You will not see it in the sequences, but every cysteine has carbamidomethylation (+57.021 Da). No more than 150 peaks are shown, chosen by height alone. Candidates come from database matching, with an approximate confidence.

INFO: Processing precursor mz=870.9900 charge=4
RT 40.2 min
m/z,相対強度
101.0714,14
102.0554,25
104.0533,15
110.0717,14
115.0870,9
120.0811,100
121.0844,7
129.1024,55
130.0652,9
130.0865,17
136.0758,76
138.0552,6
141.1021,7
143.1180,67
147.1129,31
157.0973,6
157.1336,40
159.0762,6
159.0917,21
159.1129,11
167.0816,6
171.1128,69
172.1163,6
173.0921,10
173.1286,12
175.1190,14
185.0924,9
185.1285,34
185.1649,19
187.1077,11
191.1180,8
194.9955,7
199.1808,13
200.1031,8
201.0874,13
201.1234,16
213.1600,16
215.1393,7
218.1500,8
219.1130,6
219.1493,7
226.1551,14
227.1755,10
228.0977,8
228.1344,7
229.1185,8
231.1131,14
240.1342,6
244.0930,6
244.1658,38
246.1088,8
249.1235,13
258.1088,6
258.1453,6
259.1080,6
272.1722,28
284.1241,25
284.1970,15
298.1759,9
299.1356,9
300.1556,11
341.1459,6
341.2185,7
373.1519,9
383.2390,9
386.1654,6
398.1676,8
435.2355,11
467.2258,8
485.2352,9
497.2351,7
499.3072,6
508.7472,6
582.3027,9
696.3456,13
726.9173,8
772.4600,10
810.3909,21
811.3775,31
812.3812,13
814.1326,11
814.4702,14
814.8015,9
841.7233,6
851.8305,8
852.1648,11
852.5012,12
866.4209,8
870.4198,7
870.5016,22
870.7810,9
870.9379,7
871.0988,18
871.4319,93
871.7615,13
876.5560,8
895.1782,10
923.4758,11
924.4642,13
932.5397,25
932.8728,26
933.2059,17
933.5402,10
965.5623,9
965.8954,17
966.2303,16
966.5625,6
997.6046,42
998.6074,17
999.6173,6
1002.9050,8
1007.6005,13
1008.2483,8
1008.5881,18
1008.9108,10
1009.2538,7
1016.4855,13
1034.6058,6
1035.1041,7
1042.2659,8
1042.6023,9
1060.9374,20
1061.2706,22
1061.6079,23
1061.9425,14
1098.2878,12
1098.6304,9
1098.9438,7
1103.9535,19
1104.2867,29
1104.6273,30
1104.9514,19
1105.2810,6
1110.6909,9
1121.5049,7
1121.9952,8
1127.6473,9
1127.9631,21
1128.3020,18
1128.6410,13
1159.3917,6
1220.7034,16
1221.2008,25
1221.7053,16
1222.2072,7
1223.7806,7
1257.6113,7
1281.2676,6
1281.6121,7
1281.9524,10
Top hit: VAEGTQVLELPFKGDDITMVLILPKPEKSLAK selected as M+1
Probability correct: 75%
Alternative assignments: VAEGTQ(deam)VLELPFKGDDITMVLILPKPEKSLAK, probability 15%
A deamidated peptide is hard to tell from a heavier isotope of the unmodified one.
Organism: Homo sapiens
Assignments (top candidate):
y1: 147.1129
y2: 218.1500
y7: 772.4600
y9: 997.6046
y9++: 499.3072
y10: 1110.6909
y11: 1223.7806
y22++: 1220.7034
y22+++: 814.1326
y23+++: 851.8305
y25+++: 932.5397
y26+++: 965.5623
y27+++: 1008.2483
y29+++: 1060.9374
y30+++: 1103.9535
b2: 171.1128
b3: 300.1556
y1-H2O: 129.1024
y1-NH3: 130.0865
y2-NH3: 201.1234
a2: 143.1180
internal AEG: 258.1088
internal QVL: 341.2185
immonium Q: 101.0714
immonium E: 102.0554
immonium M: 104.0533
immonium F: 120.0811
immonium F isotope: 121.0844
b2 isotope: 172.1163
y22+++ isotope: 814.4702
y22+++ 2nd isotope: 814.8015
y23+++ isotope: 852.1648
y23+++ 2nd isotope: 852.5012
y25+++ isotope: 932.8728
y25+++ 2nd isotope: 933.2059
y25+++ 3rd isotope: 933.5402
y26+++ isotope: 965.8954
y26+++ 2nd isotope: 966.2303
y26+++ 3rd isotope: 966.5625
y9 isotope: 998.6074
y9 2nd isotope: 999.6173
y27+++ isotope: 1008.5881
y29+++ isotope: 1061.2706
y29+++ 2nd isotope: 1061.6079
y29+++ 3rd isotope: 1061.9425
y30+++ isotope: 1104.2867
y30+++ 2nd isotope: 1104.6273
y22++ isotope: 1221.2008
y22++ 2nd isotope: 1221.7053
y22++ 3rd isotope: 1222.2072

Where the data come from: Species: Homo sapiens. Protease for the digest: trypsin. Fragmentation was done with HCD.